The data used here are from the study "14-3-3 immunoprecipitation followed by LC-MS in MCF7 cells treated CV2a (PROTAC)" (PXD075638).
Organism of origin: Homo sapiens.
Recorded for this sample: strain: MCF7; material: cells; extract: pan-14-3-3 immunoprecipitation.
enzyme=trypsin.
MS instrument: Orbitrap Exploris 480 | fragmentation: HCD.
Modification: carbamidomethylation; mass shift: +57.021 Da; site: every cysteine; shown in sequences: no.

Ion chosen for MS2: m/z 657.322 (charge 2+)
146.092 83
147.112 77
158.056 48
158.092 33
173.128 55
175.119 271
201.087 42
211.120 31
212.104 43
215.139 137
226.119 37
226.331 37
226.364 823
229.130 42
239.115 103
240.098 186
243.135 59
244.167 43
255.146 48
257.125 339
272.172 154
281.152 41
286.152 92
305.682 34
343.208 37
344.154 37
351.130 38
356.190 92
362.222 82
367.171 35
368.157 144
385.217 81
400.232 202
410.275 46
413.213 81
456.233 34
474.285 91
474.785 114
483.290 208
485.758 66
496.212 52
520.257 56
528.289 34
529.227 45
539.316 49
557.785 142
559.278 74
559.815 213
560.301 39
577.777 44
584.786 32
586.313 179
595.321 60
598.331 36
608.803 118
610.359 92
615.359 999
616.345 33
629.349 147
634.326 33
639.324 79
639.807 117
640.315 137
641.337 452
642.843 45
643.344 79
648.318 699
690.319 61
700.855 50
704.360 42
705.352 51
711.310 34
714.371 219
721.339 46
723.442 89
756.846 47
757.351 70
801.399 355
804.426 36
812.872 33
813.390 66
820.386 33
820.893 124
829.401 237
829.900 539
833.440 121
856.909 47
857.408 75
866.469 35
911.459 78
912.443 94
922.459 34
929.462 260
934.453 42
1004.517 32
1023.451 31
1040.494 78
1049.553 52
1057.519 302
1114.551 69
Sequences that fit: {"QQQQSGAWGAPR": 0.99}
Molecular formula: C55H84N20O18
Share of listed intensity explained: 36%
Source protein: Leucine-rich repeat and calponin homology domain-containing protein 4 (LRCH4, O75427)
Protein positions: 418-429
Assignments:
158.092,y1-17
175.119,y1
226.119,internal GAP
229.130,a2
239.115,b2-18
240.098,b2-17
255.146,y2-17
257.125,b2
272.172,y2
343.208,y3
344.154,internal QQS
367.171,b3-18
368.157,b3-17
400.232,y4
456.233,y9-18(2+)
496.212,b4-17
520.257,y10-18(2+)
584.786,y11-17(2+)
586.313,y5
640.315,y6-17
648.318,p-18(2+)
711.310,b7-17
714.371,y7
801.399,y8
911.459,y9-18
912.443,y9-17
929.462,y9
1040.494,y10-17
1057.519,y10